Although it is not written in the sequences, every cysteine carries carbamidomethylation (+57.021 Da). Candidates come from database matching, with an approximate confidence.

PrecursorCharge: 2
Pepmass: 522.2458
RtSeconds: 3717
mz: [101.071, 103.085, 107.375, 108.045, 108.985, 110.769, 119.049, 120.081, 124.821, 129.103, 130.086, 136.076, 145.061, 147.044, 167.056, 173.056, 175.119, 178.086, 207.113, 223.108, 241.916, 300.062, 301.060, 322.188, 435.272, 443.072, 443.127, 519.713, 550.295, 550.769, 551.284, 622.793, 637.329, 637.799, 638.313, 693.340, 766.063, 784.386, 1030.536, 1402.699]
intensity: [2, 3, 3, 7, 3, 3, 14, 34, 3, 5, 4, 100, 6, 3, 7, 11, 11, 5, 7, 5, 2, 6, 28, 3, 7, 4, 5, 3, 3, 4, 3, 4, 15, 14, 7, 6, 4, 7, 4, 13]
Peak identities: {"y1": 175.12, "y2": 322.19, "y3": 435.27, "y4": 550.30, "y5": 637.33, "y6": 784.39, "b2": 173.06, "a2": 145.06, "F immonium": 120.08}
Top hit: DGSFSDLFR
Confidence in the match: secure
Next best: none
Error: +4.9 ppm | Matched intensity: 26% | Bonds covered: 7 of 8 | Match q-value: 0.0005 | Protein: Bacterial repeat domain-containing protein (HMPREF9195_00640, A0AA87NSH9) | Position in protein: 725-733

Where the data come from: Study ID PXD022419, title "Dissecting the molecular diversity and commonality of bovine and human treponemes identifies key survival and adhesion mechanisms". Experimental condition: material: cell pellet. For digestion, trypsin was used. MS instrument: Q Exactive.